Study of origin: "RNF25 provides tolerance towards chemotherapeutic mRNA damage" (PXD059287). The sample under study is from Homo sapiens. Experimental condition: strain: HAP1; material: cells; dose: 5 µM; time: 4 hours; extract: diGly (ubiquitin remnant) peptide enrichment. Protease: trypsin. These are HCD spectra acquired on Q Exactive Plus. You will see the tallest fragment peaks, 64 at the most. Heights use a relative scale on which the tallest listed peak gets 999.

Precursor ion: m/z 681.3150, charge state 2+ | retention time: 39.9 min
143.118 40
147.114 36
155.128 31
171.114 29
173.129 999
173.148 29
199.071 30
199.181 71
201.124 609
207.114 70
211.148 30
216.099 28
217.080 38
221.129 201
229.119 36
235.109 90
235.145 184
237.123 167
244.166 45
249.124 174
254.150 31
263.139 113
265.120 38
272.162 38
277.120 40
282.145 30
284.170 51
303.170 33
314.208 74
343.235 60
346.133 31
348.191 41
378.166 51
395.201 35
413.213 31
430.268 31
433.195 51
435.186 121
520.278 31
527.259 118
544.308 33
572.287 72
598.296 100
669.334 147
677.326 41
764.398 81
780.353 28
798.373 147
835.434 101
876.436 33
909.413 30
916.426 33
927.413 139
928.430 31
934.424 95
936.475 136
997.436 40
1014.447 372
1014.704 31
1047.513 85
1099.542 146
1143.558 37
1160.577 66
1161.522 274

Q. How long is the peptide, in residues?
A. The peptide is 12 residues long.

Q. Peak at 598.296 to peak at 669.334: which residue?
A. A gap of 71.038 fits alanine (A), residue mass 71.037.

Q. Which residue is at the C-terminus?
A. Lysine, written K.

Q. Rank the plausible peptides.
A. SLFSEEAANEEK[+8.0142], probability 0.90

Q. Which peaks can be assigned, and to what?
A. {"155.128": "y1", "284.170": "y2", "413.213": "y3", "527.259": "y4", "598.296": "y5", "669.334": "y6", "798.373": "y7", "927.413": "y8", "1014.447": "y9", "1161.522": "y10", "201.124": "b2", "348.191": "b3", "395.201": "y3-H2O", "780.353": "y7-H2O", "909.413": "y8-H2O", "997.436": "y9-NH3", "173.129": "a2", "199.071": "internal SE-H2O", "207.114": "internal FS-CO", "217.080": "internal SE", "235.109": "internal FS"}

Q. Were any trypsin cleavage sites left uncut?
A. Count: 0.

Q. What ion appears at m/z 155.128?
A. m/z 155.128, ion y1, the last residue (K), charge 1+.

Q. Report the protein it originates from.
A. Steroid receptor RNA activator 1 (SRA1, Q9HD15), residues 195 to 206.